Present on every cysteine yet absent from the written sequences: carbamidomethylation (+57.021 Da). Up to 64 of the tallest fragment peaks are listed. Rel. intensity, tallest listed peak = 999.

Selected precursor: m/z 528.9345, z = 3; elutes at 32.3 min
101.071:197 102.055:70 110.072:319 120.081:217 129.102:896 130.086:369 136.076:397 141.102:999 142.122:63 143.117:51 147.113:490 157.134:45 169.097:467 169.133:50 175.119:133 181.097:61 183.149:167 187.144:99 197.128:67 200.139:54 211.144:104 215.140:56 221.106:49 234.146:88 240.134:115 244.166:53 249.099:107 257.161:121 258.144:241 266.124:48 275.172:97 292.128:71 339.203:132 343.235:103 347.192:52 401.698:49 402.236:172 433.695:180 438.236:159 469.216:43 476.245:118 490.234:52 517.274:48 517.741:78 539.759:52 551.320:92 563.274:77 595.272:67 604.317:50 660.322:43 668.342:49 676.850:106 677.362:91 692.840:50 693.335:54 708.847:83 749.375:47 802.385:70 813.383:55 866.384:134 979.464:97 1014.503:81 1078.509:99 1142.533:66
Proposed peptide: PAPLQHQM(ox)DIYQK
Reliability: very high, 99%
Modified residues: oxidation on M8; Error: +3.2 ppm; Intensity explained: 67%; Backbone bonds with an ion: 8 of 12; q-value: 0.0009; Organism: Homo sapiens; Measured neutral mass: 1583.782 Da; Specificity: one end was not made by the enzyme; Order taken from the database: P1-A2, L4-Q5, H6-Q7, M8-D9
Peaks accounted for:
101.07,immonium Q
110.07,immonium H
129.10,y(1)-H2O
130.09,y(1)-NH3
136.08,immonium Y
141.10,a(2)
147.11,y(1)
169.10,b(2)
183.15,internal-PL-CO
211.14,internal-PL
257.16,y(2)-H2O
258.14,y(2)-NH3
266.12,internal-QH
275.17,y(2)
292.13,internal-YQ
339.20,internal-PLQ
438.24,y(3)
517.74,b(9)^2+
539.76,y(8)^2+
551.32,y(4)
595.27,y(9)-NH3^2+
604.32,internal-PLQHQ
660.32,y(10)^2+
676.85,y(11)-CH4SO^2+
708.85,y(11)^2+
813.38,y(6)
1014.50,y(8)-CH4SO
1078.51,y(8)

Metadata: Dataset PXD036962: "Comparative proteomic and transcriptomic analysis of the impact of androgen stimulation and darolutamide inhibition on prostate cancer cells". This sample is of Homo sapiens origin. Recorded for this sample: strain: VCaP; material: prostate cancer cell line. Proteolysis was carried out with trypsin. Instrument and fragmentation method: Q Exactive Plus, HCD.